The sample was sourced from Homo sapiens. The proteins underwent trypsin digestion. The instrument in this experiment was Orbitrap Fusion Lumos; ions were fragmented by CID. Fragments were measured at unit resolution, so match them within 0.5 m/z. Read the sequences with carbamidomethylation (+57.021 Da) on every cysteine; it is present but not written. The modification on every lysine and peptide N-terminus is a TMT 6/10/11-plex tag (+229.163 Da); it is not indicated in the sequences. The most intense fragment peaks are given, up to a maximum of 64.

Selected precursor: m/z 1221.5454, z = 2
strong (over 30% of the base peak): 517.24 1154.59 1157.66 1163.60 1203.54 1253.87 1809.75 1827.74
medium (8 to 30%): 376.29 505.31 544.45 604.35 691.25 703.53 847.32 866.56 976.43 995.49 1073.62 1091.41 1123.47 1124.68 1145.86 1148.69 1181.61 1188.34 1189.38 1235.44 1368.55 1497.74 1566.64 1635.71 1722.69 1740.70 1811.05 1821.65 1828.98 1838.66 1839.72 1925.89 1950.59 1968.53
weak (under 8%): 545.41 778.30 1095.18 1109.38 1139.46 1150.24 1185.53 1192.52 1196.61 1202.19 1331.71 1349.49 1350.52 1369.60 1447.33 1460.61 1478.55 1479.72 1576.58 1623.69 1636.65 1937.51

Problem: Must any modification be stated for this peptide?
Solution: Yes - phosphorylation on S7.

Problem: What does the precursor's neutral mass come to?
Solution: Evaluating 2 × (m/z − 1.00728) gives 2441.076 Da.

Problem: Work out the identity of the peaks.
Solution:
376.29: y1+
505.31: y2+
517.24: b3+
604.35: b4+ or y3+
691.25: b5+
703.53: y4+
778.30: b6+
847.32: b7-H3PO4+
866.56: y5+
976.43: b8-H3PO4+
995.49: y6+
1091.41: b9-H3PO4+
1124.68: y7+
1189.38: b9+
1253.87: y8+
1349.49: b11-H3PO4+
1350.52: y9-H2O+
1368.55: y9+
1369.60: y9+ isotope
1447.33: b11+
1478.55: b12-H3PO4+
1497.74: y10+
1566.64: y11-H3PO4+
1576.58: b12+
1740.70: b14-H3PO4+ or y13-H3PO4+
1821.65: y13-NH3+ or b14-NH3+
1827.74: y14-H3PO4+
1838.66: b14+ or y13+
1925.89: y14+

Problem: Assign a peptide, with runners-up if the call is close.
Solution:
  TADSSSS[Phospho]EDEEEYVVEK (confidence 85%)
  TADS[Phospho]SSSEDEEEYVVEK (confidence 10%)

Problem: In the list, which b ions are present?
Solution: b3, b5, b6, b9, b11 and b12.

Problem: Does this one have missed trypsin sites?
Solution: No missed cleavages.

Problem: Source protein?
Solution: Chromobox protein homolog 5 (CBX5, P45973), residues 8 to 24.